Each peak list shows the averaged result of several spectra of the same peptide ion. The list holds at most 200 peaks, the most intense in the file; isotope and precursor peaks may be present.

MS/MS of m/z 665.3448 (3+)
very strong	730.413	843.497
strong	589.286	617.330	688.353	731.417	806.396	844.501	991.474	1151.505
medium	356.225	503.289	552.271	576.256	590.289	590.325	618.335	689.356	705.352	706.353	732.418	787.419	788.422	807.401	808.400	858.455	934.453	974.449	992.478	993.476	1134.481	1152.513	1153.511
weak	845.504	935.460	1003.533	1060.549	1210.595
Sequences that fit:
#1 KGAVFNLLC(cam)GQTDNVVMK	0.99
Modified residues: carbamidomethylation on C9; Formula: C86H144N24O26S2; Backbone bonds with an ion: 10 of 17; Order not fixed by the main ion series: K1-V4, N14-K18
Interpreted peaks: 590.325: y5, 705.352: y6, 806.396: y7, 934.453: y8, 991.474: y9, 1151.505: y10, 576.256: y10++, 356.225: b4, 503.289: b5, 617.330: b6, 730.413: b7, 843.497: b8, 1003.533: b9, 1060.549: b10, 974.449: y9-NH3, 1134.481: y10-NH3, 618.335: b6 M+1, 706.353: y6 M+1, 731.417: b7 M+1, 732.418: b7 M+2, 807.401: y7 M+1, 808.400: y7 M+2, 844.501: b8 M+1, 845.504: b8 M+2, 935.460: y8 M+1, 992.478: y9 M+1, 993.476: y9 M+2, 1152.513: y10 M+1, 1153.511: y10 M+2

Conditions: Taxon: Zea mays. For these spectra the fragmentation method was CID.